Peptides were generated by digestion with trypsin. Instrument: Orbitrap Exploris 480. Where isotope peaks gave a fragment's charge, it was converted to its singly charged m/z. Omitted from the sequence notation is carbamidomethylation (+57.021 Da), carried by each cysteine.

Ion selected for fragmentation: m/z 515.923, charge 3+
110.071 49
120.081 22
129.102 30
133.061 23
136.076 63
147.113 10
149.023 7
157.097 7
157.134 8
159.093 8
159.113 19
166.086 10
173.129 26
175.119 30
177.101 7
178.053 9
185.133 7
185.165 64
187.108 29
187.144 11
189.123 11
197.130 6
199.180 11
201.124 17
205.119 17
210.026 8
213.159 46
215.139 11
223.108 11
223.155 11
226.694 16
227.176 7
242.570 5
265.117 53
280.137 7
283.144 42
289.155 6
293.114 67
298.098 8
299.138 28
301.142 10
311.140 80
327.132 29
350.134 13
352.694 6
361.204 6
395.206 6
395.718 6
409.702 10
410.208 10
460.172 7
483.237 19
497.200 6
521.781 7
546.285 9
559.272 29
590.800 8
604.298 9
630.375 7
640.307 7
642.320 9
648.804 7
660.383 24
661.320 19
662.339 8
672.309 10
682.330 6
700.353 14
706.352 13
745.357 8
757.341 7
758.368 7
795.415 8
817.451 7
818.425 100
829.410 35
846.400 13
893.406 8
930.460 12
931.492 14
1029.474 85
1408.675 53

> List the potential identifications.
HIDLYDKDEIER - 0.99

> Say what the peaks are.
175.12: y1
546.29: y4
661.32: y5
395.21: y6²⁺
590.80: y9²⁺
1408.68: y11
642.32: b5
757.34: b6
223.16: a2
110.07: H immonium
136.08: Y immonium

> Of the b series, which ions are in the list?
b5 and b6.